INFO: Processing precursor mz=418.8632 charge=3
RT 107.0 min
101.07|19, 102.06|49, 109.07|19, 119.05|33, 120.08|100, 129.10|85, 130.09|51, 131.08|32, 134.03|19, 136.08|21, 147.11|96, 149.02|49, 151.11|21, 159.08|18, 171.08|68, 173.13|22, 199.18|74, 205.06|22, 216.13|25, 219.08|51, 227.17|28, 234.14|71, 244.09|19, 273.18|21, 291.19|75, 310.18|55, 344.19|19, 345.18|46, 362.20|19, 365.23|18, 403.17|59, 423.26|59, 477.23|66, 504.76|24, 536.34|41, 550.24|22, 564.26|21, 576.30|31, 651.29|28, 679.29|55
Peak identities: y1 +K at 147.11, y2 +S at 234.14, y3 +Q at 362.20, y4 +D at 477.23, y5 +V at 576.30, y8++ +RFE at 504.76, b3 +DMR at 403.17, b4 +F at 550.24, b5 +E at 679.29, y1-H2O at 129.10, y1-NH3 at 130.09, y2-H2O at 216.13, y3-H2O at 344.19, y3-NH3 at 345.18, a2 at 219.08, a5 at 651.29, internal DQ at 244.09, internal MRFE at 564.26, Imm-Q at 101.07, Imm-E at 102.06, Imm-F at 120.08
Best hit: DMRFEVDQSK (secure)
Modified residues: none; Mass error: -2.6 ppm; Bond coverage: 8 of 9; Measured neutral mass: 1253.568 Da

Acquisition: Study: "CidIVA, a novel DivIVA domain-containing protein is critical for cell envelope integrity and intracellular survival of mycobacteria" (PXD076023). Sample details: organism: Mycobacterium smegmatis; material: cell lysate immunoprecipitate; treatment: anti-FLAG pull-down; time: 12 h growth. Proteins were proteolysed with trypsin. Recorded with HCD fragmentation (instrument: orbitrap).